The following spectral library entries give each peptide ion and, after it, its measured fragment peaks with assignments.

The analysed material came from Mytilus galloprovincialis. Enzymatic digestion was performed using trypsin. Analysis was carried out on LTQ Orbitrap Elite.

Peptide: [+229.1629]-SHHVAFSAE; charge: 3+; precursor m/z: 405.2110
102.054:14 (imm(E))
110.071:88 (imm(H))
120.081:13 (imm(F))
124.767:2
136.076:4
148.060:38 (y1)
171.113:3 (int(VA))
171.286:1
184.060:1
191.118:1
199.599:1
201.087:1 (y2-H2O)
209.140:7 (int(HV-CO))
217.096:1
219.098:4 (y2)
230.170:6 (tag ion)
237.135:2 (int(HV))
253.254:10
255.248:2
255.261:2
259.262:2
259.275:5
262.151:2
265.796:1
275.236:1
282.166:2
296.163:9 (b3++)
299.191:2
301.968:1
317.202:10 (b1)
321.025:1
331.701:3
373.169:1
375.210:1
383.874:2
387.534:1
402.699:1
425.553:1
426.265:12 (a2)
427.902:2
433.298:2
436.251:4 (b2-H2O)
453.259:3
454.261:100 (b2)
543.273:1
544.127:1
547.333:2
563.325:6 (a3)
575.377:1
577.313:1
591.320:36 (b3)
649.374:2
690.388:3 (b4)
720.375:2
775.641:1
777.380:6
795.249:2
813.559:1
825.289:2
842.424:2
915.497:1
1108.315:2
1134.695:2
1193.433:3
Match probability: 0.98